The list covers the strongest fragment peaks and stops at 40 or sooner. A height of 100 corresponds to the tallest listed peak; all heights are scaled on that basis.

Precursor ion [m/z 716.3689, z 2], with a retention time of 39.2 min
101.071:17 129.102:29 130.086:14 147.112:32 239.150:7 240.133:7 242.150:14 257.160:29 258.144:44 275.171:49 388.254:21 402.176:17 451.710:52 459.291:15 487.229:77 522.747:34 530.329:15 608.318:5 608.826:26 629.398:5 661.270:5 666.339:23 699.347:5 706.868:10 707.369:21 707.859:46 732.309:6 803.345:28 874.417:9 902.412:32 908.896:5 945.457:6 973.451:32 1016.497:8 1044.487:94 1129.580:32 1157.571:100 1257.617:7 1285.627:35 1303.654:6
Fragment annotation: y1 +K = 147.11; y2 +Q = 275.17; y3 +I = 388.25; y4 +A = 459.29; y5 +A = 530.33; y6 +V = 629.40; b5 = 661.27; b6 +A = 732.31; b7 +A = 803.35; b7++ = 402.18; b8 +V = 902.41; b8++ = 451.71; b9 +A = 973.45; b9++ = 487.23; b10 +A = 1044.49; b10++ = 522.75; b11 +I = 1157.57; b12 +Q = 1285.63; y1-H2O = 129.10; y1-NH3 = 130.09; y2-H2O = 257.16; y2-NH3 = 258.14; y12-H2O = 1257.62; a8 = 874.42; a9 = 945.46; a10 = 1016.50; a11 = 1129.58; precursor-H2O++ = 707.37; precursor-NH3++ = 707.86; int IQ = 242.15; immonium Q = 101.07
Peptide call: RQSC[Carbamidomethyl]EAAVAAIQK, 99%
PTMs: carbamidomethylation on C4
Elemental formula: C58H102N20O20S
Precursor mass error: -4.7 ppm
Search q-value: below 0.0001
Residues whose order the peaks leave open: R1-E5

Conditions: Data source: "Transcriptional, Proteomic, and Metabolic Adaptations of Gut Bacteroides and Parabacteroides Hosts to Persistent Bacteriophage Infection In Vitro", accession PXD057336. Protease: trypsin. Fragmentation was carried out by HCD, with Orbitrap Exploris 480 as the instrument.